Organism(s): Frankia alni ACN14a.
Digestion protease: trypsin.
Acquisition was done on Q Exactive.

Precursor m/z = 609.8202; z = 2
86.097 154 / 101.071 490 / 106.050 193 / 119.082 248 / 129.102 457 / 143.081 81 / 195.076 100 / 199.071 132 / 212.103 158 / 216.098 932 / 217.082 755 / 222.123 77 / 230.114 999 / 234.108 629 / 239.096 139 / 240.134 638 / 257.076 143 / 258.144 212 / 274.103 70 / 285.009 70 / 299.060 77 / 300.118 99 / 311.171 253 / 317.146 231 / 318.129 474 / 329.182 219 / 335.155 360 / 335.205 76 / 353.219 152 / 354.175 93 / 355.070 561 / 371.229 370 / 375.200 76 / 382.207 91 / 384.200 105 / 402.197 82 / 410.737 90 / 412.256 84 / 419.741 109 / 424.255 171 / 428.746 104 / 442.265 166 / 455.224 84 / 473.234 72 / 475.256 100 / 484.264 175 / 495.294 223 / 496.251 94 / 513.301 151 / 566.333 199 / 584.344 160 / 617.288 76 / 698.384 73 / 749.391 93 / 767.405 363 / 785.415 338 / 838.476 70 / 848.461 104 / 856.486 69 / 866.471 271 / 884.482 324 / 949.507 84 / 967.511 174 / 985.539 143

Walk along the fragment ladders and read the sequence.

With a charge of 2+, the precursor at m/z 609.8202 amounts to 1217.626 Da as a neutral molecule.

y ladder (C-terminus first), start = water + proton (19.018):
y1 106.050: +87.032 = S
y2 234.108: +128.058 = Q
y3 335.155: +101.047 = T
MH+ - last y ion: 883.48 = a gap of unknown composition

Take a proton (1.007) as the start and read the b series from the N-terminus:
b2 258.144: +257.137 = possibly E + K, or R + T (order not shown)
b3 371.229: +113.085 = L/I
b4 442.265: +71.036 = A
b5 513.301: +71.036 = A
b6 584.344: +71.043 = A
b? 698.384: +114.040 = maybe N, or G + G
b? 785.415: +87.031 = S
b? 884.482: +99.067 = V
b? 985.539: +101.057 = T
The gap from the last b ion to the whole peptide (MH+, less water) is 215.08, which corresponds to possibly N + T, or Q + S (order not shown)

Combined: [257.137]LAAA[114.040]SVTQS. These steps give only the mass of each gap. Read L as L or I.

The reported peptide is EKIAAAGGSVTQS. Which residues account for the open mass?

The gap of 257.137 is EK, calculated 257.138.
The gap of 114.040 is GG, calculated 114.043.
Total: 1217.625 Da calculated, 1217.626 Da from the precursor.

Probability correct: 0.99
Peaks accounted for: 86.097 -> L/I immonium | 101.071 -> Q immonium | 106.050 -> y1 | 143.081 -> internal AA | 212.103 -> internal TQ-H2O | 216.098 -> y2-H2O | 217.082 -> y2-NH3 | 230.114 -> internal TQ | 234.108 -> y2 | 240.134 -> b2-H2O | 258.144 -> b2 | 311.171 -> internal VTQ-H2O | 317.146 -> y3-H2O | 318.129 -> y3-NH3 | 329.182 -> internal VTQ | 335.155 -> y3 | 353.219 -> b3-H2O | 371.229 -> b3 | 424.255 -> b4-H2O | 442.265 -> b4 | 484.264 -> b11-H2O++ | 495.294 -> b5-H2O | 513.301 -> b5 | 566.333 -> b6-H2O | 584.344 -> b6 | 617.288 -> y7-H2O | 698.384 -> b8 | 767.405 -> b9-H2O | 785.415 -> b9 | 856.486 -> a10 | 866.471 -> b10-H2O | 884.482 -> b10 | 967.511 -> b11-H2O | 985.539 -> b11